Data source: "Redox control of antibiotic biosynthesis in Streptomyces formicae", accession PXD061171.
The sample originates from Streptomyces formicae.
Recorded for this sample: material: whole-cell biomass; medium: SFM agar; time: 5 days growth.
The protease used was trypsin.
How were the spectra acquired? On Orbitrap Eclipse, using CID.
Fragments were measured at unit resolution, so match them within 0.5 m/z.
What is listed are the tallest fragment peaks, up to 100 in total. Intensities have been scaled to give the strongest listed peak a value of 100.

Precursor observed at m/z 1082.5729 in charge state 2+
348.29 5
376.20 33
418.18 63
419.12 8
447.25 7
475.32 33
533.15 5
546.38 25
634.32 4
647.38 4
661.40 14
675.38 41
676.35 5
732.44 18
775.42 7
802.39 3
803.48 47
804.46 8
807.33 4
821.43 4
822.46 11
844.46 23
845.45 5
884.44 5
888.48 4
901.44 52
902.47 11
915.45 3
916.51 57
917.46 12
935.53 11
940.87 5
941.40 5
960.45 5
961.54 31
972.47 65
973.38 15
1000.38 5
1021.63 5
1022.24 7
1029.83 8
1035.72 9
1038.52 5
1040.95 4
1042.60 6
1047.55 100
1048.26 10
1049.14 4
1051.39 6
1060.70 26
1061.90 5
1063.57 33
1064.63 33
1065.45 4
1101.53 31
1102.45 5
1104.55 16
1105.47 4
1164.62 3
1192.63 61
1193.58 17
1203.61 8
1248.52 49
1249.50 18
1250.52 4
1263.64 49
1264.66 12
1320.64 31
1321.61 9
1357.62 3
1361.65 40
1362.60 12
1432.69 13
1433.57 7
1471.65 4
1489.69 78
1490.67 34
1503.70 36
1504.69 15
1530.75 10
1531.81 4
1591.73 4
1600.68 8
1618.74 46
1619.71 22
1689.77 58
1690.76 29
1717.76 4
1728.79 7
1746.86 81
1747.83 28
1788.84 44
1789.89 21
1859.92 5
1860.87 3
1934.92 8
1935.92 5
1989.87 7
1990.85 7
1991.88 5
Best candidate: [TMTpro]-AVAEGALFEAGPLTDGWR, 99%
Mods: a TMTpro tag on the N-terminus; Precursor error: +1.3 ppm; Bonds covered: 15 of 17; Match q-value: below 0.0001; From protein: Alpha-N-acetylglucosaminidase (KY5_2214, A0A291Q6K1); Measured neutral mass: 2163.131 Da; Order not shown by the fragments: P12-L13, G16-W17
Ion assignments: b15 = 1746.86, y14 = 1489.69, y9 = 972.47, y3 = 418.18, b9 = 1192.63, y16 = 1689.77, b7 = 916.51, y8 = 901.44, y11 = 1248.52, b10 = 1263.64, b6 = 803.48, y15 = 1618.74, y17 = 1788.84, b4 = 675.38, y12 = 1361.65, y14 M+1 = 1490.67, b2 = 475.32, b1 = 376.20, b8 = 1063.57, y10 = 1101.53, b11 = 1320.64, y16 M+1 = 1690.76, b15 M+1 = 1747.83, b3 = 546.38, y7 = 844.46, y15 M+1 = 1619.71, y17 M+1 = 1789.89, y11 M+1 = 1249.50, b5 = 732.44, b9 M+1 = 1193.58, y9 M+1 = 973.38, y13 = 1432.69, y12 M+1 = 1362.60, b10 M+1 = 1264.66, b7 M+1 = 917.46, y8 M+1 = 902.47, b13 = 1530.75, b11 M+1 = 1321.61, a8 = 1035.72, b6 M+1 = 804.46, y3 M+1 = 419.12, y15-H2O = 1600.68, a2 = 447.25, b17 = 1989.87, a6 = 775.42, y13 M+1 = 1433.57, b17 M+1 = 1990.85, b15-H2O = 1728.79, y8-NH3 = 884.44, b4 M+1 = 676.35, y10 M+1 = 1102.45, y4 = 533.15, a1 = 348.29, a7 = 888.48, y5 = 634.32, y14-H2O = 1471.65, a4 = 647.38, b13 M+1 = 1531.81, a9 = 1164.62